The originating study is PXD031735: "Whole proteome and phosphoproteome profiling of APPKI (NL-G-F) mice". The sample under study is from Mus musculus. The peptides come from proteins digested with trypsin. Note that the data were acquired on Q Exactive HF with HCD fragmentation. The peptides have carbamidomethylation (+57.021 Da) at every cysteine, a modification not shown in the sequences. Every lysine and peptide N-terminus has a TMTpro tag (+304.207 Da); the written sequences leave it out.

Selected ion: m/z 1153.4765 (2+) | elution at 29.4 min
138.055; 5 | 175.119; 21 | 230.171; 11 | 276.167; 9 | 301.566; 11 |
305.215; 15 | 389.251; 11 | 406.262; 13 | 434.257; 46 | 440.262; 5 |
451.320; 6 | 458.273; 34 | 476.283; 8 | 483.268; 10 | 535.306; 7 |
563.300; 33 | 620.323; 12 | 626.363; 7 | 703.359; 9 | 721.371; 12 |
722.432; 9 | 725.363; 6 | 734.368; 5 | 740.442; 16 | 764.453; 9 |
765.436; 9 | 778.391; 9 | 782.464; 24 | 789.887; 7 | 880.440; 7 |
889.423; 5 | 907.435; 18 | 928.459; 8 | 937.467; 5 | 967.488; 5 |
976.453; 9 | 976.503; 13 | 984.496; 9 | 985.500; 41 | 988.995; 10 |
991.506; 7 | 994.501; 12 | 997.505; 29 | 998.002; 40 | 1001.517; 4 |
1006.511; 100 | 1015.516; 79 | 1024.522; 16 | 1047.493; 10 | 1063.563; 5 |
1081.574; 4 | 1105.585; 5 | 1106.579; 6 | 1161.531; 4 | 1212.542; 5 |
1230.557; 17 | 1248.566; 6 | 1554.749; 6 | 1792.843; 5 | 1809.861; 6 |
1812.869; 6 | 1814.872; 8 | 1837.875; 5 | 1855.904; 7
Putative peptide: EEGTGES(ph)AGGS(ph)PARS(ph)LTR, 0.90
Elemental formula: C77[13C]7H144N25[15N]2O42P3
Monoisotopic mass: 2304.9351 Da
Precursor error: +1.5 ppm
Matched intensity: 34%
Protein match: Syntaphilin (Snph, Q80U23)
Species: Mus musculus
Measured neutral mass: 2304.938 Da
Peak labels:
175.119 → y1
276.167 → y2
389.251 → y3
880.440 → y7
434.257 → b1
563.300 → b2
620.323 → b3
721.371 → b4
778.391 → b5
907.435 → b6
458.273 → y4-H3PO4
782.464 → y7-H3PO4
703.359 → b4-H2O
889.423 → b6-H2O
976.453 → b7-H3PO4
1047.493 → b8-H3PO4
1161.531 → b10-H3PO4
406.262 → a1
535.306 → a2
305.215 → tag ion